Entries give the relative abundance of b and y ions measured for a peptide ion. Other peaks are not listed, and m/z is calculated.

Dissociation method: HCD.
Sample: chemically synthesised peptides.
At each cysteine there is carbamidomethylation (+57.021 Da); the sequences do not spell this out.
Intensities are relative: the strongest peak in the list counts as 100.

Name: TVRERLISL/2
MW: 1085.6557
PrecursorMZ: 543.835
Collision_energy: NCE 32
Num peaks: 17
132.102 29 y1
201.123 42 b2
219.134 100 y2
321.688 47 b5++
332.218 6 y3
357.224 20 b3
378.230 21 b6++
434.772 34 b7++
443.777 35 y7++
478.288 49 b8++
486.267 18 b4
493.311 17 y8++
601.403 26 y5
642.368 3 b5
730.446 34 y6
868.536 2 b7
886.547 4 y7

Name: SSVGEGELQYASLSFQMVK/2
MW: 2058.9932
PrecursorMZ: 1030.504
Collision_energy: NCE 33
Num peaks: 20
147.113 21 y1
175.071 13 b2
246.181 17 y2
331.161 13 b4
377.222 25 y3
460.204 4 b5
505.280 20 y4
646.268 12 b7
652.349 33 y5
739.381 65 y6
759.352 13 b8
852.465 27 y7
939.497 78 y8
1010.534 86 y9
1173.597 100 y10
1301.656 48 y11
1414.740 35 y12
1543.782 7 y13
1600.804 18 y14
1786.868 4 y16

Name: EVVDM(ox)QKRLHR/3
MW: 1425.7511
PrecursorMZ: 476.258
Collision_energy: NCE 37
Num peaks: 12
175.119 100 y1
229.118 23 b2
291.185 10 y4++
312.178 12 y2
355.233 13 y5++
419.262 26 y6++
425.262 21 y3
492.780 52 y7++
550.293 95 y8++
581.363 3 y4
599.827 80 y9++
649.362 4 y10++

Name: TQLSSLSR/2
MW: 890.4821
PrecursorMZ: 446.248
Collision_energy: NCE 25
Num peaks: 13
175.119 2 y1
230.114 63 b2
262.151 3 y2
275.153 1 y5++
331.695 1 y6++
343.198 8 b3
375.235 5 y3
395.725 3 y7++
430.230 2 b4
462.267 13 y4
549.299 49 y5
662.383 100 y6
790.442 2 y7

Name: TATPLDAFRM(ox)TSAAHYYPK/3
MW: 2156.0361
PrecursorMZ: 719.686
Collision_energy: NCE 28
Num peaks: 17
147.113 6 y1
173.092 33 b2
244.166 16 y2
274.140 14 b3
407.229 3 y3
570.292 3 y4
690.335 2 b13++
707.351 7 y5
744.359 5 y12++
778.388 3 y6
779.877 7 y13++
837.391 20 y14++
893.933 15 y15++
936.457 5 y8
942.459 100 y16++
957.446 3 b17++
992.983 28 y17++

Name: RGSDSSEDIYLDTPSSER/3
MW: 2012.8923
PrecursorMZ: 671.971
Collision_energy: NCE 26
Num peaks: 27
175.119 2 y1
288.143 13 y5++
338.667 5 y6++
360.151 2 b7++
416.189 1 b4
417.665 13 b8++
452.722 5 y8++
474.207 17 b9++
478.226 2 y4
503.221 2 b5
534.254 7 y9++
555.739 23 b10++
575.278 61 y5
590.253 3 b6
612.281 5 b11++
676.326 36 y6
719.295 6 b7
720.318 12 b13++
791.353 91 y7
834.322 80 b8
904.437 42 y8
947.406 100 b9
1067.500 24 y9
1110.470 47 b10
1223.554 5 b11
1338.581 4 b12
1439.629 2 b13

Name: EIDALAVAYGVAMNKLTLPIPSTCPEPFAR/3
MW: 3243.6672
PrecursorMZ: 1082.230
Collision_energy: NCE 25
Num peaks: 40
175.119 4 y1
243.134 3 b2
358.161 7 b3
429.198 19 b4
490.277 12 y4
542.282 11 b5
581.271 67 y10++
613.319 16 b6
686.340 11 y12++
712.388 19 b7
716.373 22 y6
742.882 8 y13++
773.900 3 b15++
783.425 14 b8
876.403 7 y7
880.966 6 b17++
946.488 7 b9
977.451 5 y8
986.035 2 b19++
1003.509 4 b10
1064.483 8 y9
1072.056 3 y19++
1102.578 7 b11
1121.590 3 y20++
1150.100 9 y21++
1161.536 100 y10
1173.615 6 b12
1231.632 11 y22++
1267.151 13 y23++
1274.620 5 y11
1304.656 3 b13
1316.685 4 y24++
1352.203 7 y25++
1371.673 75 y12
1484.757 9 y13
1585.804 6 y14
1659.877 4 b16
1698.888 3 y15
1760.925 4 b17
1874.009 7 b18

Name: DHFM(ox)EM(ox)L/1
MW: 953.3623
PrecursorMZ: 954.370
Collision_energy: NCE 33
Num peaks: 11
132.102 1 y1
253.093 96 b2
279.137 12 y2
400.162 100 b3
408.180 8 y3
547.197 30 b4
555.215 8 y4
676.240 26 b5
702.284 3 y5
823.275 6 b6
839.343 2 y6

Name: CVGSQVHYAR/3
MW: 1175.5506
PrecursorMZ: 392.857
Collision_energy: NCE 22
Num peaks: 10
175.119 2 y1
260.106 8 b2
273.643 3 y4++
384.677 2 b7++
409.219 5 y3
430.722 6 y7++
459.233 100 y8++
508.767 16 y9++
546.278 9 y4
645.347 4 y5

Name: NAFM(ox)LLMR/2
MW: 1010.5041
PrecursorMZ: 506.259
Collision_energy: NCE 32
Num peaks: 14
175.119 29 y1
186.087 54 b2
306.159 34 y2
333.156 35 b3
340.185 9 y5++
413.719 31 y6++
419.243 48 y3
449.238 4 y7++
532.328 100 y4
593.275 3 b5
679.363 95 y5
706.359 1 b6
826.431 100 y6
897.469 10 y7

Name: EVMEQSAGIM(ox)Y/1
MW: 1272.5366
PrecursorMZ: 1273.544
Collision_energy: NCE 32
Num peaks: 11
229.118 25 b2
329.117 100 y2
360.159 25 b3
442.201 12 y3
489.201 18 b4
570.259 16 y5
617.260 11 b5
657.291 10 y6
704.292 22 b6
832.351 24 b8
945.435 8 b9

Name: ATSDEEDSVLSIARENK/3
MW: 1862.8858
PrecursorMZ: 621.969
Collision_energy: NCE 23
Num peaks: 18
147.113 1 y1
173.092 17 b2
261.156 1 y2
375.151 1 b4
409.230 1 y7++
465.772 1 y8++
504.194 1 b5
515.306 1 y9++
546.299 1 y4
558.822 2 y10++
617.337 2 y5
680.857 9 y12++
745.378 11 y13++
802.892 16 y14++
817.453 1 y7
846.408 100 y15++
896.932 5 y16++
930.537 1 y8

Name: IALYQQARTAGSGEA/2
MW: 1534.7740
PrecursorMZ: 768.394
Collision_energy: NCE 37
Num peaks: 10
185.128 100 b2
298.213 31 b3
748.358 16 y8
819.396 32 y9
944.531 5 b8
947.454 39 y10
1075.513 45 y11
1238.576 46 y12
1351.660 15 y13
1422.697 6 y14

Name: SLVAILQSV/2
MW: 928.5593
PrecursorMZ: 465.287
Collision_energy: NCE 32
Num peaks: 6
118.086 77 y1
201.123 100 b2
205.118 85 y2
300.192 55 b3
371.229 73 b4
484.313 57 b5